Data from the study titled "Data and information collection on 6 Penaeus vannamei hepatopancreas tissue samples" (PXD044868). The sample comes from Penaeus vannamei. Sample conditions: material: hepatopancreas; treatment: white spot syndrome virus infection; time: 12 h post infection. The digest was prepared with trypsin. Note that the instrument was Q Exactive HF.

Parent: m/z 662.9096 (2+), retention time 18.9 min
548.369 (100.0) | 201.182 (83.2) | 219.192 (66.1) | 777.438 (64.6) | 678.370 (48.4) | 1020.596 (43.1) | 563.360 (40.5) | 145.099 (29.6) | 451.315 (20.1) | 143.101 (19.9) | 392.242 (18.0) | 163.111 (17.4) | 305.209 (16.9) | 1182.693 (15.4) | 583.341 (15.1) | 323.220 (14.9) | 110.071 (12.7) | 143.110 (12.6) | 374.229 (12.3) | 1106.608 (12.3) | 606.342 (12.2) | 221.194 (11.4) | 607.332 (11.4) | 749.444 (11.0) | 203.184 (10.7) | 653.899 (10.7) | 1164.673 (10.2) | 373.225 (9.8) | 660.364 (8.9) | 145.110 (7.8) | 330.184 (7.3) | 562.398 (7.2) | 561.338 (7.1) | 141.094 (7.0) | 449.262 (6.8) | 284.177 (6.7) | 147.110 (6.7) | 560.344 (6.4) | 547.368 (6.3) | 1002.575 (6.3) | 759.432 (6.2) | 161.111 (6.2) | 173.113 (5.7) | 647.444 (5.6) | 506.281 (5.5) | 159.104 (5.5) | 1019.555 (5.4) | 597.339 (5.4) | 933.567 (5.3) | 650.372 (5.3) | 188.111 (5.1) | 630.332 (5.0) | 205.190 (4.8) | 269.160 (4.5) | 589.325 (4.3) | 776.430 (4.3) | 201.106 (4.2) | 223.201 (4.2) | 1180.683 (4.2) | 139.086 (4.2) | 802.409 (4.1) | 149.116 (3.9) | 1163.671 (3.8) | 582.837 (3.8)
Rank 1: (itraq8)-SGGTAVPK(itraq8)
ID confidence: confident, 99%
Modified residues: an iTRAQ 8-plex tag on the N-terminus and an iTRAQ 8-plex tag on K8 | Molecular formula: C44[13C]14H101N15[15N]2O17 | Monoisotopic mass: 1323.7972 Da | Error: +5.6 ppm | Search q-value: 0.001 | Order not shown by the fragments: none
Identified fragments: tag ion = 305.209 | b(1) = 392.242 | b(2) = 449.262 | y(1) = 451.315 | b(3) = 506.281 | y(2) = 548.369 | b(4)-18 = 589.325 | b(4) = 607.332 | y(3) = 647.444 | a(5) = 650.372 | precursor-18(2+) = 653.899 | b(5)-18 = 660.364 | b(5) = 678.370 | a(6) = 749.444 | b(6)-18 = 759.432 | b(6) = 777.438 | y(7) = 933.567